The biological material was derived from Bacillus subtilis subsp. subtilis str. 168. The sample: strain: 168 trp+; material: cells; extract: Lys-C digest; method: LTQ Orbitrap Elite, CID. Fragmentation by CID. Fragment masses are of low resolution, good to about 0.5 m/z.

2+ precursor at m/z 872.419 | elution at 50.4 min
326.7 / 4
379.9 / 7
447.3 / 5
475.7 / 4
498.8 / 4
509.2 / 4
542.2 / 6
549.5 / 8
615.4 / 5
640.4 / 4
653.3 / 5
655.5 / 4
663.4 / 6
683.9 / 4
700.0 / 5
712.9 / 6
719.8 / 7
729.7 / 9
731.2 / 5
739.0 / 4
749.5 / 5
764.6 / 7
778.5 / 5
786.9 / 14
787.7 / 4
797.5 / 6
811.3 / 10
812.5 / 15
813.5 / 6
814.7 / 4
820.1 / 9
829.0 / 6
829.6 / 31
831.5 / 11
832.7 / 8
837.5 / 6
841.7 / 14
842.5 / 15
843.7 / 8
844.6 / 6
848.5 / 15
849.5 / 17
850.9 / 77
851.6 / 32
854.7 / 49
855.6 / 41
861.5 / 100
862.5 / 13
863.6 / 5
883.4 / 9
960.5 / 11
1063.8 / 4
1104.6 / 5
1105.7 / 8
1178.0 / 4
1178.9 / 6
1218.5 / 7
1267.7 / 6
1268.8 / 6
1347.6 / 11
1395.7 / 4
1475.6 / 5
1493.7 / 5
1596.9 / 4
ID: (carb)-KPQENGSVPTNWESK
Match confidence: 0.80
Other contenders: K(carb)PQENGSVPTNWESK (confidence 0.05)
The peaks do not settle the modification site.
Protein: Trehalose-6-phosphate hydrolase (treA, P39795); Neutral mass: 1742.823 Da
Interpreted peaks, assuming the first:
509.2,b4-NH3
549.5,y4
640.4,b5
663.4,y5
764.6,y6
786.9,y14++
861.5,y7
862.5,y7 isotope
883.4,b8
960.5,y8
1104.6,y10
1218.5,y11
1347.6,y12
1475.6,y13
1493.7,b13-NH3